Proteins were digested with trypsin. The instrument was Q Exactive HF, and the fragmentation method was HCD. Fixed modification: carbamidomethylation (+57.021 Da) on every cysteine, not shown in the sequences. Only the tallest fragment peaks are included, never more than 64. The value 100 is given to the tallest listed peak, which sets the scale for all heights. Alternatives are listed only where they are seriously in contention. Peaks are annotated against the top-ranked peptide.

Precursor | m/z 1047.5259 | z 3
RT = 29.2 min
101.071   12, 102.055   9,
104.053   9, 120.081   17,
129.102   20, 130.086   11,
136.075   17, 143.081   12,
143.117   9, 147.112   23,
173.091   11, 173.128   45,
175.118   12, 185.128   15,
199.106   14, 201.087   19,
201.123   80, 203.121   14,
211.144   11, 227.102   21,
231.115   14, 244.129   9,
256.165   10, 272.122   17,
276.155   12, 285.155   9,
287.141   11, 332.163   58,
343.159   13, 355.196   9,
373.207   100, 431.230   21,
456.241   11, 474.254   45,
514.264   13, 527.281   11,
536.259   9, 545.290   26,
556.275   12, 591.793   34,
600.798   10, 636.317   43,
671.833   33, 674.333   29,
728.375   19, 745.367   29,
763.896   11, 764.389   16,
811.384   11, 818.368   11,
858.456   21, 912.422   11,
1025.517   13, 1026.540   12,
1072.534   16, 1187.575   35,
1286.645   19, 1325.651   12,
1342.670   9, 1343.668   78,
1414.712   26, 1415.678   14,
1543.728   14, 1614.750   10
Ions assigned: 147.112 is y1, 276.155 is y2, 373.207 is y3, 474.254 is y4, 545.290 is y5, 674.333 is y6, 745.367 is y7, 858.456 is y8, 1187.575 is y11, 1286.645 is y12, 1343.668 is y13, 1414.712 is y14, 201.123 is b2, 332.163 is b3, 431.230 is b4, 818.368 is b8, 1342.670 is b14, 129.102 is y1-18, 130.086 is y1-17, 355.196 is y3-18, 456.241 is y4-18, 527.281 is y5-18, 514.264 is b5-18, 173.128 is a2, 143.081 is int(AA), 173.091 is int(TA), 185.128 is int(AI), 199.106 is int(TP), 201.087 is int(AE), 203.121 is int(VM-28), 211.144 is int(PL), 227.102 is int(PE), 231.115 is int(VM), 244.129 is int(TAA), 256.165 is int(AAI), 272.122 is int(AAE), 343.159 is int(AAEA), 102.055 is imm. E, 104.053 is imm. M
Suggested sequence: TVMVTGDNPLTAAAIAAEAGVDDVLAEATPEK, probability 99%
Modifications: none; Elemental formula: C134H222N34O50S; Error: -1.1 ppm; Backbone bonds with an ion: 17 of 31; Residues the ladder does not order: T1-V2, T5-N8, P9-A14, I15-E18, D22-V24